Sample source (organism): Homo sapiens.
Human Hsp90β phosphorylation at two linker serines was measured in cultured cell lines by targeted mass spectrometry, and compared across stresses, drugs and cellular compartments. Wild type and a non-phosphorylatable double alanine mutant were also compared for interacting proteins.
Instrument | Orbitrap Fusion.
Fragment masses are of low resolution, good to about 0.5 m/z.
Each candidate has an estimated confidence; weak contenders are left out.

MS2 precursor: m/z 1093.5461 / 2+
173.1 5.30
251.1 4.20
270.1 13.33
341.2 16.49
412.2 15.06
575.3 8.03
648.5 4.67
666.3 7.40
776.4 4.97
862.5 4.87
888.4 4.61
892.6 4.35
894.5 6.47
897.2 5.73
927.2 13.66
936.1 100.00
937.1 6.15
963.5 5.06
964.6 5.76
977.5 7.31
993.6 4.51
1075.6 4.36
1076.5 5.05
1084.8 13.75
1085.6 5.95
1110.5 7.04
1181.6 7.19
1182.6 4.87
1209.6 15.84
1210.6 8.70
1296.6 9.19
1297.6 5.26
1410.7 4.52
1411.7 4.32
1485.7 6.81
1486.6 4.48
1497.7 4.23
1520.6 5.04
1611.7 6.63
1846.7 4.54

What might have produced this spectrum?
SLDPSR[Label:13C(6)15N(4)]PVTFVSNSNYAADK[Label:13C(6)15N(2)], confident, 99%

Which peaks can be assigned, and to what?
a2 (173.1), y2 (270.1), y3 (341.2), y4 (412.2), y5 (575.3), b6 (666.3), y7 (776.4), b8 (862.5), y17-H2O^2 (927.2), y17^2 (936.1), b9 (963.5), y9 (977.5), y18^2 (993.6), y10 (1076.5), parent-H2O^2 (1084.8), b10 (1110.5), a11 (1181.6), b11 (1209.6), b11 13C (1210.6), b12 (1296.6), b12 13C (1297.6), b13 (1410.7), b13 13C (1411.7), b14 (1497.7), y14 (1520.6), b15 (1611.7)

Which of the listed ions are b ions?
b6, b8, b9, b10, b11, b12, b13, b14 and b15.

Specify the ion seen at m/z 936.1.
At m/z 936.1: y17^2, corresponding to the last 17 residues (PSRPVTFVSNSNYAADK), charge 2+.

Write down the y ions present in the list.
y2, y3, y4, y5, y7, y9, y10, y14, y17 and y18.

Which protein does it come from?
Beta-glucuronidase (GUSB, P08236), residues 472 to 491.